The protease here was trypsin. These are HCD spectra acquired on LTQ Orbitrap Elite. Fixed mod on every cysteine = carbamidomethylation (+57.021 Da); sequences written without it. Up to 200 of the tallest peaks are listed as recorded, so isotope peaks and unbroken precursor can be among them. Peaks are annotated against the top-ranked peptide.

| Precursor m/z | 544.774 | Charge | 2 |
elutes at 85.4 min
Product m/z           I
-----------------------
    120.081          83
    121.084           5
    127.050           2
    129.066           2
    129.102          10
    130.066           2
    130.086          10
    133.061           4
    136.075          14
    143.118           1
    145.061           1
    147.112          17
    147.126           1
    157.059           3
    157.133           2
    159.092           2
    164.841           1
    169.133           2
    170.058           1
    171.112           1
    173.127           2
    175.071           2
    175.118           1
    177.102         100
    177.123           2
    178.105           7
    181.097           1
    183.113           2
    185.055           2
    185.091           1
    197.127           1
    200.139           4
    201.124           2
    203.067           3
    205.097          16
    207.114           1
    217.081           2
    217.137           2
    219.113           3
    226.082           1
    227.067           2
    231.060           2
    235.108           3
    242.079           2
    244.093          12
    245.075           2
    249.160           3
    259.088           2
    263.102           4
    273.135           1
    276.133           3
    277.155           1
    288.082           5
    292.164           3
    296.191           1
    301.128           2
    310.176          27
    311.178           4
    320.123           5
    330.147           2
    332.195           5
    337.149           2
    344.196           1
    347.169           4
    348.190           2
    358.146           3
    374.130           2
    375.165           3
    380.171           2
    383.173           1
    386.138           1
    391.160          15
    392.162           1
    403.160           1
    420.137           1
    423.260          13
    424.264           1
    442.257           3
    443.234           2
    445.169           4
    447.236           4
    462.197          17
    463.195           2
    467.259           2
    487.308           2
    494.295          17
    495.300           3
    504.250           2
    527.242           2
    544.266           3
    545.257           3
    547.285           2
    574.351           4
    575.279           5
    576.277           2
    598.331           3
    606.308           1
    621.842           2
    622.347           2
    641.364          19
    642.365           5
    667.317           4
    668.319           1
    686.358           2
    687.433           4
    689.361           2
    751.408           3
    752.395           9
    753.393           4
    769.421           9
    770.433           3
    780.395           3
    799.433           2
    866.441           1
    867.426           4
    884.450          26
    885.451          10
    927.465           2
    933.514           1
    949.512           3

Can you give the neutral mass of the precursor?
1087.533 Da, found by subtracting 1.00728 from the m/z and multiplying the difference by 2.

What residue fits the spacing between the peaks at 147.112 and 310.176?
Between the peaks lies a gap of 163.064, matching tyrosine (Y), for which the residue mass is 163.063.

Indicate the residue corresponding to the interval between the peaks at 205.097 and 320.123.
Here the gap is 115.026, a match for aspartate (D) with its residue mass of 115.027.

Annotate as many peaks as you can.
m/z 177.102: a2
m/z 120.081: imm. F
m/z 310.176: y2
m/z 884.450: y7
m/z 641.364: y5
m/z 147.112: y1
m/z 462.197: int DQFA
m/z 494.295: y4
m/z 205.097: b2
m/z 391.160: int FDQ
m/z 136.075: imm. Y
m/z 423.260: y3
m/z 244.093: int DQ
m/z 129.102: y1-H2O
m/z 130.086: y1-NH3
m/z 885.451: y7 iso1
m/z 752.395: y6-NH3
m/z 769.421: y6
m/z 178.105: a2 iso1
m/z 320.123: b3
m/z 121.084: imm. F iso1
m/z 332.195: int FAL
m/z 642.365: y5 iso1
m/z 347.169: int QFA
m/z 867.426: y7-NH3
m/z 263.102: int FD
m/z 311.178: y2 iso1
m/z 753.393: y6-NH3 iso1
m/z 292.164: y2-H2O
m/z 219.113: int FA
m/z 495.300: y4 iso1
m/z 249.160: int LY-CO
m/z 276.133: int QF
m/z 235.108: int FD-CO
m/z 348.190: int ALY
m/z 392.162: int FDQ iso1
m/z 866.441: y7-H2O
m/z 424.264: y3 iso1
m/z 277.155: int LY

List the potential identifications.
GFDQFALYK (prob. 0.99)

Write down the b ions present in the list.
b2 and b3.

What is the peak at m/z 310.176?
Identity of m/z 310.176: y2 - the last 2 residues (YK), charge 1+.

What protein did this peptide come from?
Platelet glycoprotein VI (GP6, Q9HCN6), residues 139 to 147.